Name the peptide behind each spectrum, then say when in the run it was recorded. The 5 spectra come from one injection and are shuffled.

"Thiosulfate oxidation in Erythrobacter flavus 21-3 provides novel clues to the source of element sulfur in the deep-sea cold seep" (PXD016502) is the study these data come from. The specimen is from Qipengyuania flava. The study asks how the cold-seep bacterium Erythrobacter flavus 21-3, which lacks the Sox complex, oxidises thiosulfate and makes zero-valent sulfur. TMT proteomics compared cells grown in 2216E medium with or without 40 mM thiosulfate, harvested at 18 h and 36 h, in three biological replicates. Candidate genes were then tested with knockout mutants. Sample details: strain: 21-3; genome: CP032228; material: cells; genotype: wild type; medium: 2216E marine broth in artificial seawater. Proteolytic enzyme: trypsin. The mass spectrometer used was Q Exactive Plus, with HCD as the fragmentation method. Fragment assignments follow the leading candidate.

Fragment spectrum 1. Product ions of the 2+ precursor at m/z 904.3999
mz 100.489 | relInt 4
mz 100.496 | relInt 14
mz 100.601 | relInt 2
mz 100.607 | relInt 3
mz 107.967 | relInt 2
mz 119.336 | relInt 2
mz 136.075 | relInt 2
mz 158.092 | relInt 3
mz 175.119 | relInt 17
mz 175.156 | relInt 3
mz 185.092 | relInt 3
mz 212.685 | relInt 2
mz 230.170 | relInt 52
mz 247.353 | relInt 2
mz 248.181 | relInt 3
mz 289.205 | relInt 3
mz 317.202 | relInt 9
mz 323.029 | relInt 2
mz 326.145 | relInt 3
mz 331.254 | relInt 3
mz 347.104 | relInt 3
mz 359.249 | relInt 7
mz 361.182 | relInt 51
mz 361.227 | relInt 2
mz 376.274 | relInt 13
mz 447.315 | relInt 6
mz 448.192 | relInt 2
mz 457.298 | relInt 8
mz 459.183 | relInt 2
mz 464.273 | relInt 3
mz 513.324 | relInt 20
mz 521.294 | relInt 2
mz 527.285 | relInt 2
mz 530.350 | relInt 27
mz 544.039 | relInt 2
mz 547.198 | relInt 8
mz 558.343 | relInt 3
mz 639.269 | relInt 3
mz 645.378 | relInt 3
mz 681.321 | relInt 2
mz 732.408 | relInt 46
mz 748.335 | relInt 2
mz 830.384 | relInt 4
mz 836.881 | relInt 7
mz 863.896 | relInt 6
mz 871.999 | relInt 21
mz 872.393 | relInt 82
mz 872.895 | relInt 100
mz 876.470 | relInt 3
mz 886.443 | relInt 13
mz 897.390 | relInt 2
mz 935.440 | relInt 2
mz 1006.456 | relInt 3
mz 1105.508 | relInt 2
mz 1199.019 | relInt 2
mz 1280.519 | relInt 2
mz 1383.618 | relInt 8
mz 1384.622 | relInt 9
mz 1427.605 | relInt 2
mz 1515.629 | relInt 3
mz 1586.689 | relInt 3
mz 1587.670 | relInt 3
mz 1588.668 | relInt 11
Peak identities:
y1	175.119
y3	361.182
y5	639.269
b1	317.202
b2	464.273
b3	521.294
b4	681.321
y1-NH3	158.092
y4-NH3	459.183
y12-CH4SO	1427.605
b7-CH4SO	1006.456
b10-CH4SO	1383.618
a1	289.205
imm(Y)	136.075
cleaved tag	230.170
b10-CH4SO isotope	1384.622
Top hit: [TMT6plex]-SFGC[Carbamidomethyl]QM[Oxidation]NVYDGER
Reliability: very high
tR = 15.1 min

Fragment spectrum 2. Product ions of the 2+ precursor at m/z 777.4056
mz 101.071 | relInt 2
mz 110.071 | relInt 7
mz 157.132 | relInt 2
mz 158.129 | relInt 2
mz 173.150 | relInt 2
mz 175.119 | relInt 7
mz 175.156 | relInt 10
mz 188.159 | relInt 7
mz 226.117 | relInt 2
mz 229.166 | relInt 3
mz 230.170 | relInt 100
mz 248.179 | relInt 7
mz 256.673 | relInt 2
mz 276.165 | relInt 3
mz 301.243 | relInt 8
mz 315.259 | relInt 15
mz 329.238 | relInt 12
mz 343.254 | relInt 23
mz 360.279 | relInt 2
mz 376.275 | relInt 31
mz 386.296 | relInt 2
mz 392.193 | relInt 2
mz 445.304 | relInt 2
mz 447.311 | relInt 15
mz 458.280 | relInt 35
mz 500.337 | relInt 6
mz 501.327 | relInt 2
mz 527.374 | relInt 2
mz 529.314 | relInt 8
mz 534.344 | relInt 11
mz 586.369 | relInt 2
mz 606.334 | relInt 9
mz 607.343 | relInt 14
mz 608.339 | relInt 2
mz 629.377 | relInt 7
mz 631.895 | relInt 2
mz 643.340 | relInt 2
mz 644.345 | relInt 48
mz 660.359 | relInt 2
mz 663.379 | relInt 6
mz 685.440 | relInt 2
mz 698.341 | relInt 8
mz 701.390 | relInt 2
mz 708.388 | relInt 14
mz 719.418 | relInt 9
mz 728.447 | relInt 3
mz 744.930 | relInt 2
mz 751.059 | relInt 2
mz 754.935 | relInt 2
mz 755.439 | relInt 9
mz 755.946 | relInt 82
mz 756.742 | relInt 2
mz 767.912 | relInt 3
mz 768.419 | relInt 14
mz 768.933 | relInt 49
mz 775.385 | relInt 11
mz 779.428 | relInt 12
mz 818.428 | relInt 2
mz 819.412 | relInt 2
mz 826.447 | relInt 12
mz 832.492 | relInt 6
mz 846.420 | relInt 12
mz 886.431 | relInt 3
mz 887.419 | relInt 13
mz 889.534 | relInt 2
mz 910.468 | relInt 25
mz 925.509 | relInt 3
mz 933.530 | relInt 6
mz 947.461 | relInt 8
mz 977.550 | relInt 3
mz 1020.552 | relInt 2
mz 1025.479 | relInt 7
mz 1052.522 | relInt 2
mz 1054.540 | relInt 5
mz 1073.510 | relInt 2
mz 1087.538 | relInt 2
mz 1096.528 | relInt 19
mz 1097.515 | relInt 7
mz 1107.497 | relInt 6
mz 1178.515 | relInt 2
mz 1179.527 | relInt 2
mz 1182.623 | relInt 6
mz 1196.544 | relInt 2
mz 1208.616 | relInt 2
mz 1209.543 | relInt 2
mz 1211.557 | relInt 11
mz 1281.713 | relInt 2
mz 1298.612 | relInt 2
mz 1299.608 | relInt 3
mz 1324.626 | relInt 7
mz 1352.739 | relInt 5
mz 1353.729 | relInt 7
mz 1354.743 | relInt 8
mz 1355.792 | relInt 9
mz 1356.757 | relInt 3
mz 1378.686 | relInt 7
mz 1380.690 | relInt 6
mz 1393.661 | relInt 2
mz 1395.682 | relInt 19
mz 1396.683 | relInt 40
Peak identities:
y1	376.275
y2	447.311
y3	607.343
y4	708.388
y5	779.428
y6	910.468
y7	1025.479
y8	1096.528
y9	1211.557
b1	343.254
b2	458.280
b3	529.314
b4	644.345
b5	775.385
b6	846.420
b7	947.461
b8	1107.497
a1	315.259
a3	501.327
a6	818.428
cleaved tag	230.170
Top hit: [TMT6plex]-LDADMATC[Carbamidomethyl]AK[TMT6plex]
Reliability: very high
tR = 17.7 min

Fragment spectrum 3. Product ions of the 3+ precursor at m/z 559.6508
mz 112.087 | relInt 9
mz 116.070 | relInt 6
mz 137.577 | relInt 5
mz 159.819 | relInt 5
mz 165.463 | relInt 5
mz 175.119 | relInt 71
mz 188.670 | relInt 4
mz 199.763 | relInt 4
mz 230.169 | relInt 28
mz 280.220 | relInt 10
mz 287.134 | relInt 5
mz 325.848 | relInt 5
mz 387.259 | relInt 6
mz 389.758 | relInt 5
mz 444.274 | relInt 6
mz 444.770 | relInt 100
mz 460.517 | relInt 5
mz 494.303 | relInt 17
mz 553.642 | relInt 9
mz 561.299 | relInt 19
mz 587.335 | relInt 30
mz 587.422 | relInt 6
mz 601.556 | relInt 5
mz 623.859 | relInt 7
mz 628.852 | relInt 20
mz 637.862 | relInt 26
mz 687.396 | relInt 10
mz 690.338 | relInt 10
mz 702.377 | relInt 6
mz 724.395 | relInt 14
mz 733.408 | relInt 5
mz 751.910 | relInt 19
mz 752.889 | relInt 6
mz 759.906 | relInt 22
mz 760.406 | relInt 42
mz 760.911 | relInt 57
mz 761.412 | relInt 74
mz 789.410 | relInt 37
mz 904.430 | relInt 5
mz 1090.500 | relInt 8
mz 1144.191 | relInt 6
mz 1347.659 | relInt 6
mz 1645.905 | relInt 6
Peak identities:
y1	175.119
y5	561.299
y6	690.338
y7	789.410
y8	904.430
y9	1090.500
b1	587.422
b2^2+	387.259
b3^2+	444.770
b4^2+	494.303
b6^2+	587.335
b7^2+	637.862
b8^2+	687.396
b9^2+	751.910
y2-NH3	287.134
b7-H2O^2+	628.852
p-H2O^3+	553.642
imm(R-NH3)	112.087
cleaved tag	230.169
Top hit: [TMT6plex]-K[TMT6plex]WDVEGTVER
Reliability: very high
tR = 17.0 min

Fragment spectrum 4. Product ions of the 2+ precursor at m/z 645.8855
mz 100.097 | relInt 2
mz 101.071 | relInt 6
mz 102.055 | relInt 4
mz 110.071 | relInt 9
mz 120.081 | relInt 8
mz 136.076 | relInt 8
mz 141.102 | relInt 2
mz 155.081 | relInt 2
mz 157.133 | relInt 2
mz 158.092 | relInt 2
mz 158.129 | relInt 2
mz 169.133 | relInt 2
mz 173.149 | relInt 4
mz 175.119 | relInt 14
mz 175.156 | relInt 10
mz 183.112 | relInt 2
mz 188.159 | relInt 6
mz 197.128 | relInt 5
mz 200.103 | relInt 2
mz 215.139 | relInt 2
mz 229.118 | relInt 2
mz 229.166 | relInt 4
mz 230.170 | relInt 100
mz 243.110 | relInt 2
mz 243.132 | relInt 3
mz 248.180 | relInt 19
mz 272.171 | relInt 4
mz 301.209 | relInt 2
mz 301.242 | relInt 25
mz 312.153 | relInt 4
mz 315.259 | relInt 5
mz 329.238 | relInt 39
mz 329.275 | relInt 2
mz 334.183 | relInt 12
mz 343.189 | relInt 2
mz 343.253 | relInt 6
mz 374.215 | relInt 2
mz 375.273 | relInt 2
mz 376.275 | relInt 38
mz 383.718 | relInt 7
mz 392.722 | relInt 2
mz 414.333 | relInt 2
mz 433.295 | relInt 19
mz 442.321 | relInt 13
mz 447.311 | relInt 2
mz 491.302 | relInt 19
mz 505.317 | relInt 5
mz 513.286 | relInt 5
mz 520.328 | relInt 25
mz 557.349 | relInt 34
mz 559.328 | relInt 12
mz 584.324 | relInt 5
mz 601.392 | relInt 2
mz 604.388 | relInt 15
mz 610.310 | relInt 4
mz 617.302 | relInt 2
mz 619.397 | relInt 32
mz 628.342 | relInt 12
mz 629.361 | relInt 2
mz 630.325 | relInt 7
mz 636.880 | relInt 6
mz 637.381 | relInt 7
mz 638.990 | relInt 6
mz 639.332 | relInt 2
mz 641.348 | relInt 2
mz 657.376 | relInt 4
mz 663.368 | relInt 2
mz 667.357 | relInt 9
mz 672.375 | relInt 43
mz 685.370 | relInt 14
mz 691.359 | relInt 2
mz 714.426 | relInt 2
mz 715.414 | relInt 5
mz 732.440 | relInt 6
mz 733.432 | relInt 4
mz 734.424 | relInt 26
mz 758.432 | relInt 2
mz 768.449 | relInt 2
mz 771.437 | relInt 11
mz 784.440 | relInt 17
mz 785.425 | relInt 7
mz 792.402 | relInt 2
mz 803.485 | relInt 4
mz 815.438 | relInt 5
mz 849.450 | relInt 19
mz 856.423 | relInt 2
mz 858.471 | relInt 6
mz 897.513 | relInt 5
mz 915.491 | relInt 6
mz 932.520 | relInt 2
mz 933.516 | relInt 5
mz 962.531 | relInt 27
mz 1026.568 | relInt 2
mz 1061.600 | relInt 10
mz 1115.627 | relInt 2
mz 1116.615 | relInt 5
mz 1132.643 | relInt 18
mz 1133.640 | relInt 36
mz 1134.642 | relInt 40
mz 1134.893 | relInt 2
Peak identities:
y1	376.275
y2	433.295
y3	520.328
y4	619.397
y5	734.424
y6	849.450
y7	962.531
b1	329.238
b2	442.321
b3	557.349
b4	672.375
b5	771.437
b6	858.471
b7	915.491
y4-H2O	601.392
a1	301.242
p-H2O^2+	636.880
cleaved tag	230.170
p-H2O^2+ isotope	637.381
Top hit: [TMT6plex]-VLDDVSGK[TMT6plex]
Reliability: very high
tR = 18.4 min

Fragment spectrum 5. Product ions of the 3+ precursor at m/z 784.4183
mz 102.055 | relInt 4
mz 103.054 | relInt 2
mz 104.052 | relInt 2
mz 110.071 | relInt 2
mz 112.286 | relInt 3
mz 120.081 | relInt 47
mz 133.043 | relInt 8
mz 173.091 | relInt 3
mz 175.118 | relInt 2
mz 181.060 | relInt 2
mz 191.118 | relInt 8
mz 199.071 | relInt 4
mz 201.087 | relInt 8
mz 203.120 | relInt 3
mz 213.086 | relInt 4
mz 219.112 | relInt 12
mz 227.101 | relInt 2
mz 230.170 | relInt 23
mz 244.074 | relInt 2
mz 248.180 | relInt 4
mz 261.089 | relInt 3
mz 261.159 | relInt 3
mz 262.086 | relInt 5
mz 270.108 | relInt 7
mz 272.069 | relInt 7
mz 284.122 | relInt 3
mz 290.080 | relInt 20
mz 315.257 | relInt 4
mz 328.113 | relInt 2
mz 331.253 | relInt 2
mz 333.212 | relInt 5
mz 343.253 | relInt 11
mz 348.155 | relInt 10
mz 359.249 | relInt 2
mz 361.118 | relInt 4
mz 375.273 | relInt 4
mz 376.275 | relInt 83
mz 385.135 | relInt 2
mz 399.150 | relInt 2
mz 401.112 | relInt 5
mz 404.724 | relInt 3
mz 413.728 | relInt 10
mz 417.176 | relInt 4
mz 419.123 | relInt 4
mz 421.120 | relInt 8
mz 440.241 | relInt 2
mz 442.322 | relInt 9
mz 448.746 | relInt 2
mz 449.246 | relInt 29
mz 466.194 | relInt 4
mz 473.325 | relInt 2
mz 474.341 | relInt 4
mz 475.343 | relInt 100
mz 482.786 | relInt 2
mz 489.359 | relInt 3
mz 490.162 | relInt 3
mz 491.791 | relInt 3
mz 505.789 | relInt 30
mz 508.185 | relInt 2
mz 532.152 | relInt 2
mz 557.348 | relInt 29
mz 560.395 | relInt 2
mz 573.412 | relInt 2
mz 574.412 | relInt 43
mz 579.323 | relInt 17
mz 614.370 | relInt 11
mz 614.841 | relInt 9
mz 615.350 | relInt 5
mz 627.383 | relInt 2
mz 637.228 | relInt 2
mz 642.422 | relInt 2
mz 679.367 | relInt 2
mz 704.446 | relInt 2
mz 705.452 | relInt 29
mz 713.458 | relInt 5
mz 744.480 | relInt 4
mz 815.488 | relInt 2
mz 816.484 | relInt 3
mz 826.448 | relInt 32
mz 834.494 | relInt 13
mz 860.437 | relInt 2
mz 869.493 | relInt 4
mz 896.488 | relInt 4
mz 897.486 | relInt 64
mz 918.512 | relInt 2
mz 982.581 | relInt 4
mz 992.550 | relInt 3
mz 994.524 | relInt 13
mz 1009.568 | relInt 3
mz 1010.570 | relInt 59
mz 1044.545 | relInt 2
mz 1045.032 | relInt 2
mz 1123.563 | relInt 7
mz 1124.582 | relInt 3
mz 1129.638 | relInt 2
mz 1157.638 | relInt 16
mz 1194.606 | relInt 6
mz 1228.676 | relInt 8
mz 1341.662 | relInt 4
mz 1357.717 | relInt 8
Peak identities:
y1	376.275
y2	475.343
y3	574.412
y4	705.452
y5	834.494
y6	994.524
y7	1123.563
y8	1194.606
y9	1341.662
b1	343.253
b2	442.322
b3	557.348
b4	614.370
b6	826.448
b7	897.486
b8	1010.570
b9	1157.638
b10	1228.676
b11	1357.717
y1-NH3	359.249
y5-H2O	816.484
y13-H2O^2+	860.437
b8-H2O	992.550
a1	315.257
a7	869.493
a8	982.581
a9	1129.638
internal AE-CO	173.091
internal FA-CO	191.118
internal AE	201.087
internal PD	213.086
internal FA	219.112
internal EM	261.089
internal IF	261.159
internal EC[Carbamidomethyl]-CO	262.086
internal DGP	270.108
internal EC[Carbamidomethyl]-H2O	272.069
internal PDA	284.122
internal EC[Carbamidomethyl]	290.080
internal FAE	348.155
internal AEC[Carbamidomethyl]	361.118
internal DGPD	385.135
internal EC[Carbamidomethyl]E-H2O	401.112
internal EC[Carbamidomethyl]E	419.123
internal C[Carbamidomethyl]EM	421.120
internal AEC[Carbamidomethyl]E	490.162
internal FAEC[Carbamidomethyl]	508.185
imm(E)	102.055
imm(M)	104.052
imm(F)	120.081
imm(C(cam))	133.043
cleaved tag	230.170
Top hit: [TMT6plex]-IVDGPDAIFAEC[Carbamidomethyl]EMVVK[TMT6plex]
Reliability: very high
tR = 29.9 min